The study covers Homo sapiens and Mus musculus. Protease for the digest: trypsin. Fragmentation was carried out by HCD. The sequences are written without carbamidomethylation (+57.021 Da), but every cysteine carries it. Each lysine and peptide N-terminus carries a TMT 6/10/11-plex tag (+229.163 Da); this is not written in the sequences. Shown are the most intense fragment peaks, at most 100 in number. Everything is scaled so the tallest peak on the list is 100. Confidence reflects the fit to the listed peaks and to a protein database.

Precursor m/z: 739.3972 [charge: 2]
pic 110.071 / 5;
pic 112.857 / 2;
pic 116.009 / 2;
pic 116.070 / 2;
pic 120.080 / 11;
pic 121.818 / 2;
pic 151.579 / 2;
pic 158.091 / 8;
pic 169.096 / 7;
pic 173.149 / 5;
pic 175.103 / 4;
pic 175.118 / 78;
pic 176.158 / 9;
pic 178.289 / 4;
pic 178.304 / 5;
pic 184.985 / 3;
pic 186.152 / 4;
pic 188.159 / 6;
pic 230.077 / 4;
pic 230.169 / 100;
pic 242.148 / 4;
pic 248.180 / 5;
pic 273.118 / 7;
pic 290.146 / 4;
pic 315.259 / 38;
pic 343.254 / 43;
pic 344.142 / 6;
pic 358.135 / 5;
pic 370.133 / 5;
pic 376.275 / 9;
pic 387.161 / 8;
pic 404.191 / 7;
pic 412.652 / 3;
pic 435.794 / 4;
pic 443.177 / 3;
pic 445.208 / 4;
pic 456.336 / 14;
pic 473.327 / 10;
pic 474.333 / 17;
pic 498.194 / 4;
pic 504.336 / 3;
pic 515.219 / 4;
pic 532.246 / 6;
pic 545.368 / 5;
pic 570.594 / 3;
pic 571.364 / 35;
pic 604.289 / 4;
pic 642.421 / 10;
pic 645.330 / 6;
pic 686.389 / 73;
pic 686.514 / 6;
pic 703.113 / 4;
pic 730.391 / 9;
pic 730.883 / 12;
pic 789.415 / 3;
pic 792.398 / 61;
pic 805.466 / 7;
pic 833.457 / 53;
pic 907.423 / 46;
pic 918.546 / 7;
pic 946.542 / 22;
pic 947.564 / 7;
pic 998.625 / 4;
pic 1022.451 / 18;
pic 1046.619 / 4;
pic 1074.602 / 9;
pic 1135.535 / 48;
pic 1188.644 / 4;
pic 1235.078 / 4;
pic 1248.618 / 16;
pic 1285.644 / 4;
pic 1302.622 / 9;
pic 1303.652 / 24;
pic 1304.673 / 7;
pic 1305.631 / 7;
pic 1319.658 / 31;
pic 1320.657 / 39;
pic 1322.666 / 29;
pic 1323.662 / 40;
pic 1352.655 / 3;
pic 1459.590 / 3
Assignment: ILDDFIQNDR
Posterior probability: 0.99
Not ruled out: none
Mods: only the fixed ones; Elemental formula: C62[13C]4H105N16[15N]O21; Explained intensity: 66%; Backbone bonds with an ion: 9 of 9; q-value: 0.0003; Peptide ends: one end was not made by the enzyme; Residues the ladder does not order: none
What each peak is: y1 at 175.118; y2 at 290.146; y3 at 404.191; y4 at 532.246; y5 at 645.330; y6 at 792.398; y7 at 907.423; y8 at 1022.451; y9 at 1135.535; b1 at 343.254; b2 at 456.336; b3 at 571.364; b4 at 686.389; b5 at 833.457; b6 at 946.542; b7 at 1074.602; b8 at 1188.644; y1-NH3 at 158.091; y2-NH3 at 273.118; y3-NH3 at 387.161; y4-NH3 at 515.219; y7-H2O^2+ at 445.208; a1 at 315.259; a5 at 805.466; a6 at 918.546; parent-H2O^2+ at 730.391; parent-NH3^2+ at 730.883; int ND at 230.077; int IQ at 242.148; int LDD at 344.142; int QND at 358.135; imm(F) at 120.080; cleaved tag at 230.169